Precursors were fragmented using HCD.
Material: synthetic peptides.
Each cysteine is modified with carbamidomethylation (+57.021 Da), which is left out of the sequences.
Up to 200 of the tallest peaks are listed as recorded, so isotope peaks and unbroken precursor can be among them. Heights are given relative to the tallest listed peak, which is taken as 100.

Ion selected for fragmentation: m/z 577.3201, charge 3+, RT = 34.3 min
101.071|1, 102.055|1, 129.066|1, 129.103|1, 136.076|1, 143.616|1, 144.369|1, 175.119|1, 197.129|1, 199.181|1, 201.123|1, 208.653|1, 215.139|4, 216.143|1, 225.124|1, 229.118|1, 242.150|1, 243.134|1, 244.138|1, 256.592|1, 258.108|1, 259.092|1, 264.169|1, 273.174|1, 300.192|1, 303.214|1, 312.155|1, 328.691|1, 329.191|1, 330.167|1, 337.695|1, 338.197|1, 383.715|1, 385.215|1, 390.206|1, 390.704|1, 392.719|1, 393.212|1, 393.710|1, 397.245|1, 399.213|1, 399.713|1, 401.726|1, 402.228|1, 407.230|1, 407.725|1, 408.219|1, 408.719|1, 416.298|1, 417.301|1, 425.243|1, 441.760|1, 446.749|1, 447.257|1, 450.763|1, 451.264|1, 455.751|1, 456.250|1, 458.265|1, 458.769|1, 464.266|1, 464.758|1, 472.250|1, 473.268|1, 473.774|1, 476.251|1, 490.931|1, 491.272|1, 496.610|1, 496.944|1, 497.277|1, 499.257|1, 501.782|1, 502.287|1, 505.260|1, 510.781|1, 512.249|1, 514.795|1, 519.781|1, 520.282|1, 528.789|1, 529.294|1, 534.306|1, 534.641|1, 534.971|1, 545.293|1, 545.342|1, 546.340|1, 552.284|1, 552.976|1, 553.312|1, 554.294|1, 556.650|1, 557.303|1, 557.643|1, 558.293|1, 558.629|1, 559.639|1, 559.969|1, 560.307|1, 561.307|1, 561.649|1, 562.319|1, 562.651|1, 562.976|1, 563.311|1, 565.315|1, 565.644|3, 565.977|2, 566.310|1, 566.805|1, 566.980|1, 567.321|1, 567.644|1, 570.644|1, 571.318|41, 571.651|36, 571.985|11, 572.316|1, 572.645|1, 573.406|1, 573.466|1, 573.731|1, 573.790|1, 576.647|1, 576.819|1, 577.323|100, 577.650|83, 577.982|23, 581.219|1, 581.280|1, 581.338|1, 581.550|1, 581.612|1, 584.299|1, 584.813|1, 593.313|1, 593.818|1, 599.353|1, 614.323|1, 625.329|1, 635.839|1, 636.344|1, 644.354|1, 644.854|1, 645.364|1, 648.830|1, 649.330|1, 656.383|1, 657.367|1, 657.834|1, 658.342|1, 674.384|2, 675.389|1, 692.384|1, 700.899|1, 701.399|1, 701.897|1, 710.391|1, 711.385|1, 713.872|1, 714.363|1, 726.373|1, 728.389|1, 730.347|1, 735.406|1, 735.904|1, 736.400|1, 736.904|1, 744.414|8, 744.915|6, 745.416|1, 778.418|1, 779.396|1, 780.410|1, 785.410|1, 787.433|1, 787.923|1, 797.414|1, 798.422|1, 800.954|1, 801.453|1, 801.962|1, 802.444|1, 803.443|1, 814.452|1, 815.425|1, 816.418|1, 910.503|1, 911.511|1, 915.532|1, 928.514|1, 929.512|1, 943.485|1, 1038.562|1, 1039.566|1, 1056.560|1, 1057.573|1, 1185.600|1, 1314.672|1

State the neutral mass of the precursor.
Evaluating 3 × (m/z − 1.00728) gives 1728.938 Da.

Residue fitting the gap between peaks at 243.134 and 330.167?
The residue matching the gap of 87.033 is serine (S), residue mass 87.032.

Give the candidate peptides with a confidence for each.
EISLRESLQEELKR
Assignment confidence: 99%
Next best: nothing close

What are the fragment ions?
immonium Q = 101.071, a1+ = 102.055, y1+ = 175.119, IS internal = 201.123, y3++ = 208.653, a2+ = 215.139, a2+ isotope = 216.143, b2-H2O+ = 225.124, LQ internal = 242.150, b2+ = 243.134, b2+ isotope = 244.138, QE internal = 258.108, EE internal = 259.092, y4-H2O++ = 264.169, y4++ = 273.174, y2+ = 303.214, b3-H2O+ = 312.155, y5-H2O++ = 328.691, y5-H2O++ isotope = 329.191, b3+ = 330.167, y5++ = 337.695, y5++ isotope = 338.197, y6-H2O++ = 392.719, y6-NH3++ = 393.212, y6-NH3++ isotope = 393.710, b7-H2O++ = 399.213, b7-H2O++ isotope = 399.713, y6++ = 401.726, y6++ isotope = 402.228, b7++ = 408.219, b7++ isotope = 408.719, y3+ = 416.298, y3+ isotope = 417.301, b4-H2O+ = 425.243, b8-H2O++ = 455.751, b8-H2O++ isotope = 456.250, y7++ = 458.265, y7++ isotope = 458.769, b8++ = 464.758, y12+++ = 496.610, y12+++ isotope = 496.944, y12+++ 2nd isotope = 497.277, y8++ = 501.782, y8++ isotope = 502.287, b9-H2O++ = 519.781, b9-H2O++ isotope = 520.282, b9++ = 528.789, b9++ isotope = 529.294, y13+++ = 534.306, y13+++ isotope = 534.641, y13+++ 2nd isotope = 534.971, y4+ = 545.342, y4+ isotope = 546.340, y9-H2O++ = 557.303, p-H2O+++ = 571.318, p-H2O+++ isotope = 571.651, p-H2O+++ 2nd isotope = 571.985, p-H2O+++ 3rd isotope = 572.316, p+++ = 577.323, b5-H2O+ = 581.338, b10-H2O++ = 584.299, b10++ = 593.313, b10++ isotope = 593.818, b5+ = 599.353, y10-NH3++ = 635.839, y10-NH3++ isotope = 636.344, y10++ = 644.354, y10++ isotope = 644.854, b11-H2O++ = 648.830, b11-H2O++ isotope = 649.330, b11++ = 657.834, b11++ isotope = 658.342, y5+ = 674.384, y5+ isotope = 675.389, y11-NH3++ = 692.384, y11++ = 700.899, y11++ isotope = 701.399, y11++ 2nd isotope = 701.897, b6-H2O+ = 710.391, b6+ = 728.389, y12-H2O++ = 735.406, y12-NH3++ = 735.904, y12-NH3++ isotope = 736.400, y12-NH3++ 2nd isotope = 736.904, y12++ = 744.414, y12++ isotope = 744.915, y12++ 2nd isotope = 745.416, b13++ = 778.418, y6-NH3+ = 785.410, a7+ = 787.433, b7-H2O+ = 797.414, b7-H2O+ isotope = 798.422, y13++ = 800.954, y13++ isotope = 801.453, y6+ = 802.444, y6+ isotope = 803.443, b7+ = 815.425, b8-H2O+ = 910.503, b8-H2O+ isotope = 911.511, y7+ = 915.532, b8+ = 928.514, b8+ isotope = 929.512, b9-H2O+ = 1038.562, b9-H2O+ isotope = 1039.566, b9+ = 1056.560